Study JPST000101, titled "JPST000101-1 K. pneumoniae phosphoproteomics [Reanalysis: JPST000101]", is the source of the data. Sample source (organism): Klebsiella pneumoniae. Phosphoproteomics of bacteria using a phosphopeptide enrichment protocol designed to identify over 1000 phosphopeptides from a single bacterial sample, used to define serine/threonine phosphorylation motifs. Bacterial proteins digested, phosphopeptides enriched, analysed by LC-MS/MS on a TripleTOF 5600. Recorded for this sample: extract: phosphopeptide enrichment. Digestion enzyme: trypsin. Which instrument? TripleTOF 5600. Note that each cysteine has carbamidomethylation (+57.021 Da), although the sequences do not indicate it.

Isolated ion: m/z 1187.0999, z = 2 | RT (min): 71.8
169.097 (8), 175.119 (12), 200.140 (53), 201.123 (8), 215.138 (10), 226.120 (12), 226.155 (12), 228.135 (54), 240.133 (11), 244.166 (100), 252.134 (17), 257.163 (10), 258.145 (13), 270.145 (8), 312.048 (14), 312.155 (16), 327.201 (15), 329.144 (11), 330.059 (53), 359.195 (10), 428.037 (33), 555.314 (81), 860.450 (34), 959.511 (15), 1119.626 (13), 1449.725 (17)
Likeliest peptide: NIVNDPATVFDDIVTNEQIQK 90%
Formula: C103H165N27O37; Precursor error: -0.3 ppm; Bond coverage: 5 of 20; Precursor neutral mass: 2372.185 Da; Residues whose order the peaks leave open: N1-I2, N4-V9, F10-I13, T15-K21
Explained peaks: 228.135 is b2; 200.140 is a2; 860.450 is y7; 1449.725 is y12; 252.134 is internal PAT-H2O; 327.201 is b3; 959.511 is y8; 258.145 is y2-NH3; 329.144 is internal VND; 257.163 is y2-H2O; 270.145 is internal PAT